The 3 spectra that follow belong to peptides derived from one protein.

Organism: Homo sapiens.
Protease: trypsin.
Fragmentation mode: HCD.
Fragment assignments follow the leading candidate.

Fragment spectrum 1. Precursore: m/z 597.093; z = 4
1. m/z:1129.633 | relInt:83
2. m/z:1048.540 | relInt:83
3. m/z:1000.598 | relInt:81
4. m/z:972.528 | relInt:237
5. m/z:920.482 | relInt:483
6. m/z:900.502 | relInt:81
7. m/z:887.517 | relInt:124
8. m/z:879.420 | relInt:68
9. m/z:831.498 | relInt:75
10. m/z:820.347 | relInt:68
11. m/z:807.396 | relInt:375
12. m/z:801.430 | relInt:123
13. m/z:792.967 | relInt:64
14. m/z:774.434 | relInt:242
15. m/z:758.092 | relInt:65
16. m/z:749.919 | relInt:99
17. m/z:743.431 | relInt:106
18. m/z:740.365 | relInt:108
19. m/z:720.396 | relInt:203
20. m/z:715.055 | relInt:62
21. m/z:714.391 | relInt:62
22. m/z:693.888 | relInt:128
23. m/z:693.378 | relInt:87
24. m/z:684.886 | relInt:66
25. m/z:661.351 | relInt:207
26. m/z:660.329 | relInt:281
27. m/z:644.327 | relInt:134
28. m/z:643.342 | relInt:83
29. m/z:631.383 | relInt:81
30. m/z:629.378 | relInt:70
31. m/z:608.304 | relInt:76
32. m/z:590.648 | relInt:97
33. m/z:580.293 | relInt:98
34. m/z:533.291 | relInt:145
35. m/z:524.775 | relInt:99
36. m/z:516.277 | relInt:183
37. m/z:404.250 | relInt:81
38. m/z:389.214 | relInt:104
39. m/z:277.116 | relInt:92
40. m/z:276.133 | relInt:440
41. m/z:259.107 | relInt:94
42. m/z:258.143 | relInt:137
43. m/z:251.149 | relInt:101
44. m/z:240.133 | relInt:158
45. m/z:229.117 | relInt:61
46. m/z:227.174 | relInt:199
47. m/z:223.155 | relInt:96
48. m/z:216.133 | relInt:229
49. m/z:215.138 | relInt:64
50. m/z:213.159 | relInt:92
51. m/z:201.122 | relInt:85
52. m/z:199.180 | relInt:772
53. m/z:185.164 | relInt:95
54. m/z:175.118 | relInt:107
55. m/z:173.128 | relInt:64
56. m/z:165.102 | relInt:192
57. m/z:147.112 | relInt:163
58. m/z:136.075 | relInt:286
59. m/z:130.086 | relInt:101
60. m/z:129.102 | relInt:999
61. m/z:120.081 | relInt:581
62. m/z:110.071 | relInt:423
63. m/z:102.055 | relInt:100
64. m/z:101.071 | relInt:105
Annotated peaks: 147.112 = y1 +K | 404.250 = y3 +KE | 533.291 = y4 +E | 661.351 = y5 +Q | 774.434 = y6 +L | 887.517 = y7 +L | 1000.598 = y8 +L | 1129.633 = y9 +E | 629.378 = y10++ +K | 693.888 = y11++ +E | 743.431 = y12++ +V | 792.967 = y13++ +V | 972.528 = y16++ +TEE | 720.396 = y18+++ +SK | 758.092 = y19+++ +I | 227.174 = b2 +LI | 801.430 = b7 | 900.502 = b8 +V | 693.378 = b12++ | 749.919 = b13++ +L | 129.102 = y1-H2O | 130.086 = y1-NH3 | 258.143 = y2-H2O | 643.342 = y5-H2O | 644.327 = y5-NH3 | 684.886 = y11-H2O++ | 199.180 = a2 | 101.071 = Imm-Q | 102.055 = Imm-E
Sequence: LISKTEEVVEKELLLQEKEK
How sure: 0.99
Also possible: n/a

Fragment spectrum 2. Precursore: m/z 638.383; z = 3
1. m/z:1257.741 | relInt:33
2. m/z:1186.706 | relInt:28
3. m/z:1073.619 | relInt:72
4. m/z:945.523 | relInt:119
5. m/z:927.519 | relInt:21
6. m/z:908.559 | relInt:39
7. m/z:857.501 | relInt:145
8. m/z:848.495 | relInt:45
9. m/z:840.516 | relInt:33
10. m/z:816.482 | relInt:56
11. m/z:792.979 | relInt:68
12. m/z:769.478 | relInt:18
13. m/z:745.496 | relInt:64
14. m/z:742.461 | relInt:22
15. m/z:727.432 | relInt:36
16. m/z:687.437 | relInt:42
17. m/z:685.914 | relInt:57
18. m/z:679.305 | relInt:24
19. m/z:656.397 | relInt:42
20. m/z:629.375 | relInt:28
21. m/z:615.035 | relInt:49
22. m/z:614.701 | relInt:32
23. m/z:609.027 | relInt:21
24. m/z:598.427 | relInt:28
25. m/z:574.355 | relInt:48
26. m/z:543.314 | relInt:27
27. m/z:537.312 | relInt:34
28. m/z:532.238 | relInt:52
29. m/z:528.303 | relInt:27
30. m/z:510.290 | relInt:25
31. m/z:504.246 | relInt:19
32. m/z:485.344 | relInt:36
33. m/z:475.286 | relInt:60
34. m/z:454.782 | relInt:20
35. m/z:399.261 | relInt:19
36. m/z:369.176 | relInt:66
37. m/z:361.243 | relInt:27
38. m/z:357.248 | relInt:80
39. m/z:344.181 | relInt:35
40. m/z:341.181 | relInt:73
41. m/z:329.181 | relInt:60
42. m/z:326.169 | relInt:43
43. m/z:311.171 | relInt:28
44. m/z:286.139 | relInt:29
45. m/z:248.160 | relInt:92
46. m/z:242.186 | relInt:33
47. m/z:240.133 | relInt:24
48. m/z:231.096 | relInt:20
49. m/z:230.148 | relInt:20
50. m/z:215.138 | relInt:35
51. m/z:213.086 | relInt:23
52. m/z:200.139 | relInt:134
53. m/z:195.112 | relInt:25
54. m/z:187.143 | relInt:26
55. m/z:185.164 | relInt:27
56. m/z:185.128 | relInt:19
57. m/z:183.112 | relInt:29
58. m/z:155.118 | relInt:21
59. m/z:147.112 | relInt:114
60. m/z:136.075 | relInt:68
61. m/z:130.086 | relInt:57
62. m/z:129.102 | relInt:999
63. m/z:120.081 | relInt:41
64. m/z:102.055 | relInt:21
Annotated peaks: 147.112 = y1 +K | 248.160 = y2 +T | 361.243 = y3 +L | 475.286 = y4 +N | 574.355 = y5 +V | 687.437 = y6 +I | 816.482 = y7 +E | 945.523 = y8 +E | 1073.619 = y9 +K | 537.312 = y9++ | 1186.706 = y10 +L | 1257.741 = y11 +A | 629.375 = y11++ | 685.914 = y12++ +L | 742.461 = y13++ +I | 792.979 = y14++ +T | 857.501 = y15++ +E | 614.701 = y16+++ +K | 200.139 = b2 +AK | 329.181 = b3 +E | 543.314 = b5 +TI | 656.397 = b6 +L | 727.432 = b7 +A | 840.516 = b8 +L | 129.102 = y1-H2O | 130.086 = y1-NH3 | 230.148 = y2-H2O | 927.519 = y8-H2O | 528.303 = y9-H2O++ | 848.495 = y15-H2O++ | 183.112 = b2-NH3 | 311.171 = b3-H2O | 185.128 = LA internal | 187.143 = TI-CO internal | 213.086 = ET-H2O internal | 215.138 = TI internal | 231.096 = ET internal | 242.186 = LK internal | 326.169 = ETI-H2O internal | 344.181 = ETI internal | 399.261 = TILA internal | 102.055 = Imm-E | 615.035 = y16+++ M+1
Sequence: AKETILALKEEIVNLTK
How sure: 0.99
Also possible: n/a

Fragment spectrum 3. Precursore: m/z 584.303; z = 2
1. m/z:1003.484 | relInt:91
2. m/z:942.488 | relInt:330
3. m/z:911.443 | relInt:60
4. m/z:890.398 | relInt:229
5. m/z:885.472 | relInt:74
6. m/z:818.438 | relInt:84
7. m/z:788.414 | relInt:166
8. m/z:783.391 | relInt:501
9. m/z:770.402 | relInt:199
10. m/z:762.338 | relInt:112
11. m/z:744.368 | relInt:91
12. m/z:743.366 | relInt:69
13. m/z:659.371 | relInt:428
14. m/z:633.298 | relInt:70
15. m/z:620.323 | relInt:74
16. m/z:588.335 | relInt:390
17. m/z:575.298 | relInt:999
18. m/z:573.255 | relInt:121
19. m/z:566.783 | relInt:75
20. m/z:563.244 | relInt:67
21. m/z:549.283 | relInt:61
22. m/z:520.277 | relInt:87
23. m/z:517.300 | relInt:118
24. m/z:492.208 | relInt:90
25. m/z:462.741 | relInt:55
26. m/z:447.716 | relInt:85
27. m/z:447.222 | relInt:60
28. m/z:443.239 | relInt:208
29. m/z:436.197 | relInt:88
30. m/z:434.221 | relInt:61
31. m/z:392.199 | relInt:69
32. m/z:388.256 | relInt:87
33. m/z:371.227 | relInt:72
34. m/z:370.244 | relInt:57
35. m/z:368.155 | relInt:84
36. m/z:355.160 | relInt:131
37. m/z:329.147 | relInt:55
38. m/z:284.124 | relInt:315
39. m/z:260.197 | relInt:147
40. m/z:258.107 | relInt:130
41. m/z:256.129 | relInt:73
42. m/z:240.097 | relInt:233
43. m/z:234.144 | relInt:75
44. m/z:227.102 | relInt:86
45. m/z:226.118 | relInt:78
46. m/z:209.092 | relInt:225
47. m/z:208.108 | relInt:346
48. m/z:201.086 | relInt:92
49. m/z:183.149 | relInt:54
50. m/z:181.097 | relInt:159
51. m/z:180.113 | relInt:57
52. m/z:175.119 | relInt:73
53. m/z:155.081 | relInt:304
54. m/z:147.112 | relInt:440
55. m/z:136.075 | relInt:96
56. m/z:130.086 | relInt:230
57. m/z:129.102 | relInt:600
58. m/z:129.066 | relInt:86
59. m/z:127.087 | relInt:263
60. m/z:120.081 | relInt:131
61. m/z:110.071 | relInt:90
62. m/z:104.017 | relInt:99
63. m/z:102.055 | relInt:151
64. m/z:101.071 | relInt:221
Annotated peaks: 147.112 = y1 +K | 260.197 = y2 +L | 388.256 = y3 +Q | 517.300 = y4 +E | 588.335 = y5 +A | 659.371 = y6 +A | 788.414 = y7 +E | 885.472 = y8 +P | 443.239 = y8++ | 942.488 = y9 +G | 520.277 = y10++ +P | 226.118 = b2 +QP | 129.102 = y1-H2O | 130.086 = y1-NH3 | 370.244 = y3-H2O | 371.227 = y3-NH3 | 770.402 = y7-H2O | 462.741 = y9-H2O++ | 208.108 = b2-H2O | 209.092 = b2-NH3 | 492.208 = b5-NH3 | 563.244 = b6-NH3 | 633.298 = b7-H2O | 762.338 = b8-H2O | 890.398 = b9-H2O | 1003.484 = b10-H2O | 101.071 = a1 | 575.298 = prec-H2O++ | 127.087 = PG-CO internal | 155.081 = PG internal | 201.086 = EA internal | 227.102 = PE internal | 240.097 = EQ-H2O internal | 258.107 = EQ internal | 284.124 = GPE internal | 329.147 = AEQ internal | 355.160 = GPEA internal | 102.055 = Imm-E
Sequence: QPGPEAAEQLK
How sure: 0.99
Also possible: n/a

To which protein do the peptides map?
Cilia- and flagella-associated protein 58 (CFAP58, Q5T655).

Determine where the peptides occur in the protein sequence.
AKETILALKEEIVNLTK (116-132), LISKTEEVVEKELLLQEKEK (737-756), QPGPEAAEQLK (768-778).

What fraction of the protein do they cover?
A total of 48 of 872 residues (6%).